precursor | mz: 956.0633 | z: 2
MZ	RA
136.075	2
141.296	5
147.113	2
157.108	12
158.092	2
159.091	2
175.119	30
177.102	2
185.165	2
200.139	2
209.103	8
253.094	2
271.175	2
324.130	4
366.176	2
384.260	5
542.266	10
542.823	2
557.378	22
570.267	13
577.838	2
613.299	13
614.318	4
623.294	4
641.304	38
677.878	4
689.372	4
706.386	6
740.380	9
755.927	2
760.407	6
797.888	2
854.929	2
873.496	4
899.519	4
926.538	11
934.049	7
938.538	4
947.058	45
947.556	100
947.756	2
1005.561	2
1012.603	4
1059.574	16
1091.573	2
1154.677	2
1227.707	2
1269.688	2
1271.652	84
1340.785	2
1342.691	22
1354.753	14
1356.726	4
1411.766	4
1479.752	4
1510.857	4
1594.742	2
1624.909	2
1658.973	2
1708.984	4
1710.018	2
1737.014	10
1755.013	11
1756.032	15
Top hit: RPFAVLNTLAAAEGVLIR [0.99]
Mods: none; Molecular formula: C87H147N25O23; Intensity explained: 47%; Cleavages seen: 10 of 17; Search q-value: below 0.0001; Measured neutral mass: 1910.112 Da
Assigned peaks:
m/z 175.119: y1
m/z 557.378: y5
m/z 1227.707: y12
m/z 1340.785: y13
m/z 1755.013: y17
m/z 899.519: b8
m/z 1012.603: b9
m/z 1154.677: b11
m/z 577.838: b11^2
m/z 1354.753: b13
m/z 677.878: b13^2
m/z 1411.766: b14
m/z 706.386: b14^2
m/z 1510.857: b15
m/z 755.927: b15^2
m/z 1737.014: b17
m/z 157.108: y1-H2O
m/z 158.092: y1-NH3
m/z 271.175: y2-NH3
m/z 384.260: y3-NH3
m/z 947.058: precursor-H2O^2
m/z 947.556: precursor-NH3^2

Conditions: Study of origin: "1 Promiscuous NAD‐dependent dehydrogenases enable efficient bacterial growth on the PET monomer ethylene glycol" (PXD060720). Origin (species): Paracoccus denitrificans SD1. The sample: material: cells. The proteins had been digested by trypsin. The measurements used Orbitrap Exploris 480 as the mass spectrometer and HCD for fragmentation.